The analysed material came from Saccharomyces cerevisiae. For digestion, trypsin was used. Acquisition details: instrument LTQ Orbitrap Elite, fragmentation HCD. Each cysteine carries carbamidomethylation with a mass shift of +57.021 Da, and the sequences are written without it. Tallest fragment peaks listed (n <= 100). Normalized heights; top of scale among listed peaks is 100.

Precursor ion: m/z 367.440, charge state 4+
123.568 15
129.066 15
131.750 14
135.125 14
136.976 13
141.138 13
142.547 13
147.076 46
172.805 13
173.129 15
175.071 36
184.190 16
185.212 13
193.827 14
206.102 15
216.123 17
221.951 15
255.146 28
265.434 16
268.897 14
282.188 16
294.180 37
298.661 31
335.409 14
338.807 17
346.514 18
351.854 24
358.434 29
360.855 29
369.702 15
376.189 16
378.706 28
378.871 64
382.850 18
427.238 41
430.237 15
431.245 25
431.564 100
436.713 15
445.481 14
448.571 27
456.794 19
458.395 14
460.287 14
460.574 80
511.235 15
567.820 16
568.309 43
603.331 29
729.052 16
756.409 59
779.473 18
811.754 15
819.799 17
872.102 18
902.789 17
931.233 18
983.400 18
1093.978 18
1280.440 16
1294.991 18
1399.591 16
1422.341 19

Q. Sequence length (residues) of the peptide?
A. 12 residues.

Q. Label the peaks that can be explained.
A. 294.180 [y2 +FK]; 431.245 [y3 +H]; 216.123 [y3 2+]; 756.409 [y5 +PK[Succinyl]]; 378.706 [y5 2+]; 378.871 [y8 3+ +HQI]; 603.331 [y9 2+ +A]; 431.564 [y10 3+ +S]; 460.574 [y11 3+ +S]; 175.071 [b2 +SS]; 147.076 [a2]

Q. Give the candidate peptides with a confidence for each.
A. SSSAHQIPK[Succinyl]HFK (good)

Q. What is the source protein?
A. Enoyl-[acyl-carrier-protein] reductase, mitochondrial (ETR1, P38071), residues 10 to 21.